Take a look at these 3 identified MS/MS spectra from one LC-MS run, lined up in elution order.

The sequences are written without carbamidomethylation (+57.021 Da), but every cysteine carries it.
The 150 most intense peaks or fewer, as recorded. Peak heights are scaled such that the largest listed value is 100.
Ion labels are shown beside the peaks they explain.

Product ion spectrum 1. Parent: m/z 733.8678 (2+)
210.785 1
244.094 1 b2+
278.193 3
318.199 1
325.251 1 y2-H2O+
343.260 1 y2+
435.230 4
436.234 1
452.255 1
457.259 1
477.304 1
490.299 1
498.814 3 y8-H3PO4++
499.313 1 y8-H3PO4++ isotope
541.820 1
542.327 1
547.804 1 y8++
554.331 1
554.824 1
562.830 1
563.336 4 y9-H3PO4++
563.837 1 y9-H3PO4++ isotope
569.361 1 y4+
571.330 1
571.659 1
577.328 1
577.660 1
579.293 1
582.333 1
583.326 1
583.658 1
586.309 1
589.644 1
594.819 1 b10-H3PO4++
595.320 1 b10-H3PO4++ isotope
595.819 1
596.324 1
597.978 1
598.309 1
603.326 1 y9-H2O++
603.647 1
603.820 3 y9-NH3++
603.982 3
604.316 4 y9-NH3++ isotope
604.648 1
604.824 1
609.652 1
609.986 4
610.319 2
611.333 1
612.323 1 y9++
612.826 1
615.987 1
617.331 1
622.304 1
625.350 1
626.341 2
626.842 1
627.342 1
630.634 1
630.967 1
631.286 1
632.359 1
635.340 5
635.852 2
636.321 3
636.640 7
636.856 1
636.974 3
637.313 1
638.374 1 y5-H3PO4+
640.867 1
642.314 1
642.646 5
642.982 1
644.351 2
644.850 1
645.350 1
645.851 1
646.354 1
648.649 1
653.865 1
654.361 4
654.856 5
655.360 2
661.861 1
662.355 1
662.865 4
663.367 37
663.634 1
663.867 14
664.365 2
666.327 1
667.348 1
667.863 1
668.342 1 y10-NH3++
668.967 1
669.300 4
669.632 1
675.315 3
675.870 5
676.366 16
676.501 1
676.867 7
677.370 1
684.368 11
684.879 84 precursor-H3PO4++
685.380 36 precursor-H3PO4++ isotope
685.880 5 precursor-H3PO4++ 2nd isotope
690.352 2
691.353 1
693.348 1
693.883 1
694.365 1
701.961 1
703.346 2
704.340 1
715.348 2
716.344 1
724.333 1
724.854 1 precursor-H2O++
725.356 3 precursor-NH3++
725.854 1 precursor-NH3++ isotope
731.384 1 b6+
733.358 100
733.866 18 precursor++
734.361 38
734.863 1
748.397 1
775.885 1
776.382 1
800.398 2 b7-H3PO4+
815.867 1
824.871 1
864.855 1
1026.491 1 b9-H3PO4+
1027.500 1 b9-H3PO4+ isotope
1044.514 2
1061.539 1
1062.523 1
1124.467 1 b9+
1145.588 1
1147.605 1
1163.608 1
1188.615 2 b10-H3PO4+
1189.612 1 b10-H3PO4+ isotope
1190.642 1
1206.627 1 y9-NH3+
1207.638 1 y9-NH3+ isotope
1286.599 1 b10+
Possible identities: {"NEEPVR(+6.02)S(+79.97)PER(+6.02)R(+6.02)": "85%"}

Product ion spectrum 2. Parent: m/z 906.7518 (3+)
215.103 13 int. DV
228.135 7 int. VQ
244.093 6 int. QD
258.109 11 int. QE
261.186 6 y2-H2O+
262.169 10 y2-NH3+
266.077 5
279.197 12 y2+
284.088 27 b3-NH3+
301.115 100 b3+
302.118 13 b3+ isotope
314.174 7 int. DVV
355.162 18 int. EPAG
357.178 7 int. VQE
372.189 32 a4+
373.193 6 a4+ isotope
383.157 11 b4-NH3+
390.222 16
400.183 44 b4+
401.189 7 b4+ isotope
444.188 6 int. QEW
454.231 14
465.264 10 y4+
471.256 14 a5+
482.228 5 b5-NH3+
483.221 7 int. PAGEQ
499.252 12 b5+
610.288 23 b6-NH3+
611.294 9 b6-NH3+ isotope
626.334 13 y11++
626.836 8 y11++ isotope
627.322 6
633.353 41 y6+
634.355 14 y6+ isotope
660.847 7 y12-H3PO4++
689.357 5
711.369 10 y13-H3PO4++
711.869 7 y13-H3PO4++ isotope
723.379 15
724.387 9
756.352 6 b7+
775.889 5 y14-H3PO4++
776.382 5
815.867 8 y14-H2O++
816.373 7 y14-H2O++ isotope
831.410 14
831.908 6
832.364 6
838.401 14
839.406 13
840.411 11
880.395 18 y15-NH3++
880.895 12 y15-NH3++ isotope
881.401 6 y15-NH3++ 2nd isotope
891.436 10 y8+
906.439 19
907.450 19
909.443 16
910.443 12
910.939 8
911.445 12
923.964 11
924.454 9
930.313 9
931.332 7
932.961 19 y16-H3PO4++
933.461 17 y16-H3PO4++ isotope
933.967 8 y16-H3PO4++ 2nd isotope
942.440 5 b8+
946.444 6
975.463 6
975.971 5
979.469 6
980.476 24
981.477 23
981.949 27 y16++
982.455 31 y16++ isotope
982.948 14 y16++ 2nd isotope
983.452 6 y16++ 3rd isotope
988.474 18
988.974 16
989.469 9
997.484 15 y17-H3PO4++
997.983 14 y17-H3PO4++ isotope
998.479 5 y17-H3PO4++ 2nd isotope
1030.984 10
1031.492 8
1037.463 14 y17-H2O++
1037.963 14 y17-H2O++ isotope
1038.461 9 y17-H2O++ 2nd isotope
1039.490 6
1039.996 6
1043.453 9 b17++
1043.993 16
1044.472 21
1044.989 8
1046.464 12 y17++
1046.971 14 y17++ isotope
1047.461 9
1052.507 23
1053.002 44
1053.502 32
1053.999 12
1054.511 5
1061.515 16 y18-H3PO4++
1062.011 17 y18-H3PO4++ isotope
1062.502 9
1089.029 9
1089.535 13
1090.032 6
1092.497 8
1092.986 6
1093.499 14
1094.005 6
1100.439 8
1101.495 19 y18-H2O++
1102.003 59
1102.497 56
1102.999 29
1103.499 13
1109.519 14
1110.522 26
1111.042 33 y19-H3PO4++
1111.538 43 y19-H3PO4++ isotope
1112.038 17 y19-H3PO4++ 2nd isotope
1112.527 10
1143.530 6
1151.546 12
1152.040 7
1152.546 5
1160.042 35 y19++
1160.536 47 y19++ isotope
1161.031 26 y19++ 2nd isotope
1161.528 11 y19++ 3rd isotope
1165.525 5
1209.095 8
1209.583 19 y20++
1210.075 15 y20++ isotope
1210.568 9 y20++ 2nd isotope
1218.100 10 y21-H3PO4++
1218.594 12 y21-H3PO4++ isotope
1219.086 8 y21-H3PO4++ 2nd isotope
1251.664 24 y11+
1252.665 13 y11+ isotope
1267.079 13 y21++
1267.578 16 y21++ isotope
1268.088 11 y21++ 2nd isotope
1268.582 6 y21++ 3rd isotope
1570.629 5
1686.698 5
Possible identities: {"GQDVVQEWQETS(+79.97)PTR(+6.02)EEPAGEQK(+4.03)": "98%"}

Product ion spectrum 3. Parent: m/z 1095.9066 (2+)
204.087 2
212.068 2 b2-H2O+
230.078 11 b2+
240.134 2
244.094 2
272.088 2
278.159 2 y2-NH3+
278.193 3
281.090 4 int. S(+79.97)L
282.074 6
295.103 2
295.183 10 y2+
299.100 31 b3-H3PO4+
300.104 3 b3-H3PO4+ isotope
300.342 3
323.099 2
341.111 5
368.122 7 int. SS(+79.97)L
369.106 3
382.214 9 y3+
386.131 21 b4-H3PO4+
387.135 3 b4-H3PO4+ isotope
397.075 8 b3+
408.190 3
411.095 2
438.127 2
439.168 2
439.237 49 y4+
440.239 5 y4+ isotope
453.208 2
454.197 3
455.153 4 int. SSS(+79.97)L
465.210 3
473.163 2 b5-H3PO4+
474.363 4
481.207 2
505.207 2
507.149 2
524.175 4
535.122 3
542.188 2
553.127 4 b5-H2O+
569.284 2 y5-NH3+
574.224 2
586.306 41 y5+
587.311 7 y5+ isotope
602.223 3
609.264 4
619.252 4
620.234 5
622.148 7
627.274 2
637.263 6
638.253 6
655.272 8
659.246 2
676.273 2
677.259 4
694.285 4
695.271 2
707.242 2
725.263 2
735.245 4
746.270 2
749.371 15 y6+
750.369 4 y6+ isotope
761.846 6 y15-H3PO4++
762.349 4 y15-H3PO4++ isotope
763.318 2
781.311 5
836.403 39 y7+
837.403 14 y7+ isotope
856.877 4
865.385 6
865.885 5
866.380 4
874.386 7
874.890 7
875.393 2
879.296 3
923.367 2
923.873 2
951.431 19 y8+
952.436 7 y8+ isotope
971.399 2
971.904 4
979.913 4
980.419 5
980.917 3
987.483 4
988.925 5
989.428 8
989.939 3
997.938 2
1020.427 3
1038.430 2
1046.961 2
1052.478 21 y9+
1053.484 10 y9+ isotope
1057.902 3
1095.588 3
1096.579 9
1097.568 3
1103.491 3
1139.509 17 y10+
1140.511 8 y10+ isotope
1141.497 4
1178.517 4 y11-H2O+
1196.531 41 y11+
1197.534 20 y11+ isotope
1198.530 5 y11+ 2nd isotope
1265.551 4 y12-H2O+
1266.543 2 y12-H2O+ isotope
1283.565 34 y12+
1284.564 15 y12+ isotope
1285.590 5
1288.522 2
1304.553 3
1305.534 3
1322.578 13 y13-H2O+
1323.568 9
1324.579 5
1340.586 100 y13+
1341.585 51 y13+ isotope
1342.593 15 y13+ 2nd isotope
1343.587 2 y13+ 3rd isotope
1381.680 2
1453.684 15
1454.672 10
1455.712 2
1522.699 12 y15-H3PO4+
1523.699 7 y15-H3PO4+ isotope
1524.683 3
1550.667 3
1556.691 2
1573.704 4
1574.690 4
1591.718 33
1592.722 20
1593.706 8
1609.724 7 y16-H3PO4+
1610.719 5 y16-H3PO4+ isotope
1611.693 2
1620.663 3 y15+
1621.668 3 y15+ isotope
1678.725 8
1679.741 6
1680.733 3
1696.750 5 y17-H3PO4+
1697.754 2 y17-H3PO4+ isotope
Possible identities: {"NDS(+79.97)SSS(+79.97)LGSGSTDSYFGSNR(+6.02)": "98%"}

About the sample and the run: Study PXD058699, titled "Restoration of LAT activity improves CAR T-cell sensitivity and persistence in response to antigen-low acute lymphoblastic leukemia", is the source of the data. Species of origin: Homo sapiens. Cleavage enzyme: trypsin. Fragmentation by HCD; spectra measured on Q Exactive HF-X.